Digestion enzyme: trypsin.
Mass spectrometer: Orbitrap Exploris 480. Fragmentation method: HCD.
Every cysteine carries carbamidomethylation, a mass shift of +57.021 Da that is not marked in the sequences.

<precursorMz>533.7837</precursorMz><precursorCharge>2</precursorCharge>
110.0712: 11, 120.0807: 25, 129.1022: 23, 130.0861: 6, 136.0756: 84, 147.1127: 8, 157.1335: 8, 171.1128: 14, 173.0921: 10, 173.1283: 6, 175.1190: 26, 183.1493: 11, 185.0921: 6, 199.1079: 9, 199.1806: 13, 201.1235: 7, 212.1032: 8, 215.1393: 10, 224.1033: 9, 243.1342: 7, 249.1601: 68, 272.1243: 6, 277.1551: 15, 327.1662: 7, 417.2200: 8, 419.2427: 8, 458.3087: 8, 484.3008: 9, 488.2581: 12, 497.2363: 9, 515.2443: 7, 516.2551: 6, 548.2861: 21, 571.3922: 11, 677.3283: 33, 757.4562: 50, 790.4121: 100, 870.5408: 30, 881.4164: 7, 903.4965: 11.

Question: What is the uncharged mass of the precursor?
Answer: Neutral mass = 2 × (m/z − 1.00728) = 1065.553 Da.

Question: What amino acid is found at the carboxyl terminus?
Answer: Arginine, R.

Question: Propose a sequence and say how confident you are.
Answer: YILEEMIR
Reliability: 99%

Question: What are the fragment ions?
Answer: 175.12 y1 | 419.24 y3 | 548.29 y4 | 677.33 y5 | 790.41 y6 | 903.50 y7 | 277.16 b2 | 249.16 a2 | 215.14 internal LE-CO | 243.13 internal LE | 136.08 immonium Y

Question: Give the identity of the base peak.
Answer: m/z 790.4121 is identified as y6, representing the last 6 residues (LEEMIR), charge 1+.

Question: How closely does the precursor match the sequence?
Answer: Calculated m/z: 533.7837; error: 0.0 ppm.

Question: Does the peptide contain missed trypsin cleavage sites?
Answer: None present.

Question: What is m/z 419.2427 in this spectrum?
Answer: m/z 419.2427 is identified as y3, representing the last 3 residues (MIR), charge 1+.